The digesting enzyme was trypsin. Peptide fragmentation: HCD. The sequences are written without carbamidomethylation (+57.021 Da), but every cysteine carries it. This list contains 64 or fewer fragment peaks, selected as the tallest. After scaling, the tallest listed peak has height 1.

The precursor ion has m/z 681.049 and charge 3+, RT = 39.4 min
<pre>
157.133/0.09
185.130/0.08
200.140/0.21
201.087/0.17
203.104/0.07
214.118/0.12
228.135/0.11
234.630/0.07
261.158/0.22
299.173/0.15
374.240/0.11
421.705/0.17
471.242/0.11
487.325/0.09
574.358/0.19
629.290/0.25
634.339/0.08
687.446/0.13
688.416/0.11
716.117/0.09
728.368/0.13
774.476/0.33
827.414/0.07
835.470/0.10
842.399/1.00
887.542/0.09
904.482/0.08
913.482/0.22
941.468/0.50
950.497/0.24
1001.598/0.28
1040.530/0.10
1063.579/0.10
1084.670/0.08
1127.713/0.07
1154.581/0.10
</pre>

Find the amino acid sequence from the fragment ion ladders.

Neutral mass 2040.125 Da (precursor m/z 681.049, 3+).

y series from the C-terminal end, starting value H2O + H+ (19.018):
y2 261.158: +242.140 = a gap that may be E + L/I, or K + N (this step gives no order)
y3 374.240: +113.082 = L/I
y4 487.325: +113.085 = L/I
y5 574.358: +87.033 = S
y6 687.446: +113.088 = L/I
y7 774.476: +87.030 = S
y8 887.542: +113.066 = L/I
y9 1001.598: +114.056 = N
From the final y ion to the whole peptide (MH+): 1039.53 = an unresolved gap

The b series is read from the N-terminus and starts from a proton (1.007):
b ion 629.290: +628.283 = an unresolved gap
b ion 728.368: +99.078 = V
b ion 842.399: +114.031 = N
b ion 941.468: +99.069 = V
b ion 1040.530: +99.062 = V
b ion 1154.581: +114.051 = N

So far the sequence reads (628.283 Da)VNVVNLSLSLL(242.140 Da), with masses in place of the unread parts. L is written for L/I.

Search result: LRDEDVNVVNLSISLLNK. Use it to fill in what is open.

628.283 = LRDED (calculated 628.282)
242.140 = NK (calculated 242.138)
Calculated mass 2040.122 Da; observed 2040.125 Da.

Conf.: secure, 99%
Explained peaks: 261.158 = y2 | 374.240 = y3 | 487.325 = y4 | 574.358 = y5 | 687.446 = y6 | 774.476 = y7 | 887.542 = y8 | 1001.598 = y9 | 629.290 = b5 | 728.368 = b6 | 842.399 = b7 | 421.705 = b7^2 | 941.468 = b8 | 471.242 = b8^2 | 1040.530 = b9 | 1154.581 = b10 | 634.339 = b11^2 | 200.140 = internal-NL-CO | 214.118 = internal-VN | 228.135 = internal-NL